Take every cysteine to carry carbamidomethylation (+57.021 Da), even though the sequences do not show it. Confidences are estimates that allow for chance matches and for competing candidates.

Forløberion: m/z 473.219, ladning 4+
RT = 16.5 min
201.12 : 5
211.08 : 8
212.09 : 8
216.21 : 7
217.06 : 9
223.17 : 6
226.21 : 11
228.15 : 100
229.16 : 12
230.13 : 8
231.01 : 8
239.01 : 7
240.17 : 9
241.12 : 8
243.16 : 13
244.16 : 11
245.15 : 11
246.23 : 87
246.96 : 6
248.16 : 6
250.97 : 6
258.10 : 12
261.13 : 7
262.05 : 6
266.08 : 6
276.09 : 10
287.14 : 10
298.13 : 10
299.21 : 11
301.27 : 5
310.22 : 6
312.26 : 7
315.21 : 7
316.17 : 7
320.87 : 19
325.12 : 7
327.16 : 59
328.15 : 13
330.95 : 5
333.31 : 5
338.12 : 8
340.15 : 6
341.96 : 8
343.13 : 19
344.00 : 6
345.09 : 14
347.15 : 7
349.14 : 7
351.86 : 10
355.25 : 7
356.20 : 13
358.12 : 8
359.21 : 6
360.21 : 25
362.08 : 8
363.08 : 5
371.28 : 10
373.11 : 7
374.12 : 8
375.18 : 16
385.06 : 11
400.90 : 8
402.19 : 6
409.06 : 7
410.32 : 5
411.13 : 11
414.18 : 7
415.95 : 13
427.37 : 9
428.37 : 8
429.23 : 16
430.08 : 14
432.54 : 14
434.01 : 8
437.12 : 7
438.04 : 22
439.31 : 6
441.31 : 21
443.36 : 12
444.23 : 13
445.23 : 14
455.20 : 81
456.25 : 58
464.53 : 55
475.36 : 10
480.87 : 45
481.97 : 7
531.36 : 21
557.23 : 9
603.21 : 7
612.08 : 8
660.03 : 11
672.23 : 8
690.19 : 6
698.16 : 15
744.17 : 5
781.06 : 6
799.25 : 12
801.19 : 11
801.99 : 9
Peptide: KADELDEEPGGHHHYR
Match confidence: 99%
Modifications: none | Molecular formula: C80H116N26O28 | Intensity explained: 8% | Cleavages seen: 7 of 15 | Taxon: Bacillus subtilis | Measured neutral mass: 1888.847 Da
Identified fragments: 287.14 = a3, 315.21 = b3, 338.12 = y2, 444.23 = b4, 475.36 = y3, 480.87 = y8++, 557.23 = b5, 672.23 = b6

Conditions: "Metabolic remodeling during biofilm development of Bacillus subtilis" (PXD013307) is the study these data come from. The sample was sourced from Bacillus subtilis subsp. subtilis NCIB 3610 = ATCC 6051 = DSM 10. Sample details: strain: NCIB 3610; material: pellicle biofilm cells; time: 32 h. The proteins were cleaved with trypsin. Acquired with HCD fragmentation. MS2 resolution: low (0.5 m/z tolerance).